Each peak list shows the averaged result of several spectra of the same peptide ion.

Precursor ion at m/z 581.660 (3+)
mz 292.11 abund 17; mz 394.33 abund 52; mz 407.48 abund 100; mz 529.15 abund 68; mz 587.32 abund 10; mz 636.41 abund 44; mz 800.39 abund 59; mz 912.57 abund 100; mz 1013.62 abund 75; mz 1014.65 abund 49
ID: TGHALLHTLYQQNL(+6)K
Chance of being right: 60%
Peaks accounted for:
mz 292.11 abund 17 <?>; mz 394.33 abund 52 <?>; mz 407.48 abund 100 <b8-H2O^2>; mz 529.15 abund 68 <y13^3>; mz 587.32 abund 10 <?>; mz 636.41 abund 44 <y5>; mz 800.39 abund 59 <?>; mz 912.57 abund 100 <y7>; mz 1013.62 abund 75 <y8>; mz 1014.65 abund 49 <y8 iso1>

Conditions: Sample: Escherichia coli. Note that fragmentation was by HCD. Fragment masses are of low resolution, good to about 0.5 m/z.